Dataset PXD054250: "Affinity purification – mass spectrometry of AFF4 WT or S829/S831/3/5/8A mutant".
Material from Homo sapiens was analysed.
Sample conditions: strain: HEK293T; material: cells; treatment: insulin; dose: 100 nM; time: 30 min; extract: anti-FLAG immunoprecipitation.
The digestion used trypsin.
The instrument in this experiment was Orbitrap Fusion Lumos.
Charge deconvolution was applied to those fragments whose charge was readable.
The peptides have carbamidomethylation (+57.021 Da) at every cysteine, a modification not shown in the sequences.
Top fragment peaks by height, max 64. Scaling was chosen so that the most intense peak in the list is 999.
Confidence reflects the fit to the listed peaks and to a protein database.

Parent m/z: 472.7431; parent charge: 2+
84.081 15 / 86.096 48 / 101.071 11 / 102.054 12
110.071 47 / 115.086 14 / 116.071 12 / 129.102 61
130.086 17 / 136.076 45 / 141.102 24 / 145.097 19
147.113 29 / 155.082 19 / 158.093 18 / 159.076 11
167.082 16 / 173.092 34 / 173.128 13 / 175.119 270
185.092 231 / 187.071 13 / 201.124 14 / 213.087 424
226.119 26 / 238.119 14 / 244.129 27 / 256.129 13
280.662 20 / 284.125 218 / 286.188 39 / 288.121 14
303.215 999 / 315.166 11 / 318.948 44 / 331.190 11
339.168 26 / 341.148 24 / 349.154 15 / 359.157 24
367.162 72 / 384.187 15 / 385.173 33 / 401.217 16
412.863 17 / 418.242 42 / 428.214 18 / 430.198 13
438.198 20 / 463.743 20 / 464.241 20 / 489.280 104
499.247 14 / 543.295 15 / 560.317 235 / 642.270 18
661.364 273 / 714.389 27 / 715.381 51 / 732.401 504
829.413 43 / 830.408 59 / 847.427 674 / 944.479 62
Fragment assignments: y(1)+ +R 175.119 | y(2)+ +K 303.215 | y(3)+ +D 418.242 | y(4)+ +A 489.280 | y(5)+ +A 560.317 | y(5)++ 280.662 | y(6)+ +T 661.364 | y(6)++ 331.190 | y(7)+ +A 732.401 | y(8)+ +D 847.427 | b(2)+ +PD 213.087 | b(3)+ +A 284.125 | b(4)+ +T 385.173 | b(7)+ +AAD 642.270 | y(1)-NH3+ 158.093 | y(2)-NH3+ 286.188 | y(3)-NH3+ 401.217 | y(5)-NH3+ 543.295 | y(7)-H2O+ 714.389 | y(7)-NH3+ 715.381 | y(8)-H2O+ 829.413 | y(8)-NH3+ 830.408 | b(4)-H2O+ 367.162 | b(5)-H2O+ 438.198 | a(2)+ 185.092 | a(3)+ 256.129 | parent-H2O++ 463.743 | parent+ 944.479 | int(AT-CO) 145.097 | int(AT-H2O) 155.082 | int(DA-CO) 159.076 | int(AT) 173.092 | int(DA) 187.071 | int(DK) 244.129 | int(DAT) 288.121 | int(ADK) 315.166 | int(DATA) 359.157 | Imm-K-NH3 84.081 | parent-H2O++ M+1 464.241
Proposed sequence: PDATAADKR
ID confidence: confident
Modified residues: none
Elemental formula: C38H65N13O15
Precursor error: -0.7 ppm
Intensity explained: 89%
Protein: AF4/FMR2 family member 4 (AFF4, Q9UHB7)
Location: 989-997
Species: Homo sapiens
Measured neutral mass: 943.472 Da